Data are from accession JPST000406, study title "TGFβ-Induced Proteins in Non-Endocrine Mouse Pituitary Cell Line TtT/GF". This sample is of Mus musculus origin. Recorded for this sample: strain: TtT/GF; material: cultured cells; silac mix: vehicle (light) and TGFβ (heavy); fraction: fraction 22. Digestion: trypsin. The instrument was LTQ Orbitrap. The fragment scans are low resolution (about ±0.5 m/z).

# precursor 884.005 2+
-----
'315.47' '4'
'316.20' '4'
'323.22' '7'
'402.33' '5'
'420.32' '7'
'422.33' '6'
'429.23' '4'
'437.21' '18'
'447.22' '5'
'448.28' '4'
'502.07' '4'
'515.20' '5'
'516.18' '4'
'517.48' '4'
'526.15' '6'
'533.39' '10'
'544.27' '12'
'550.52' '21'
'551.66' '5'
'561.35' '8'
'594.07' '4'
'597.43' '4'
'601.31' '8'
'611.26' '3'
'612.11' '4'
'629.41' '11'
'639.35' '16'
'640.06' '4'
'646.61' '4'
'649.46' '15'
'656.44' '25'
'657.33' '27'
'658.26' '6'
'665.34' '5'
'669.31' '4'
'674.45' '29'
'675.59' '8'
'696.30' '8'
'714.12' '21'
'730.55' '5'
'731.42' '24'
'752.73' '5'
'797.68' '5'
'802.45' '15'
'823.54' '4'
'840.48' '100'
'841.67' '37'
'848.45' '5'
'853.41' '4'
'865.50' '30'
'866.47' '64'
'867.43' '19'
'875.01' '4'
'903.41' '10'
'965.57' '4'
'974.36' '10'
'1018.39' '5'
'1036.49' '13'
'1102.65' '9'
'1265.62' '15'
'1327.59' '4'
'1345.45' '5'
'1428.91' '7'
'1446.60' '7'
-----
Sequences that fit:
#1 ISSTLYQATAPVLTPAK(+6) (99%)
Modifications: a heavy SILAC label on K17
Theoretical neutral mass: 1765.9921 Da
Intensity explained: 17%
Cleavages seen: 8 of 16
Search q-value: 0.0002
Protein match: Dolichyl-diphosphooligosaccharide--protein glycosyltransferase subunit KCP2 (Krtcap2, Q5RL79)
Residues: 111-127
Organism: Mus musculus
Stretches of unproven order: I1-L5, P11-L13, P15-K17
Matched peaks:
422.33: y4+
665.34: b6+
731.42: y7+
802.45: y8+
875.01: precursor-H2O++
903.41: y9+
965.57: b9+
974.36: y10+
1018.39: b10-H2O+
1036.49: b10+
1102.65: y11+
1265.62: y12+
1327.59: b13-H2O+
1446.60: b14+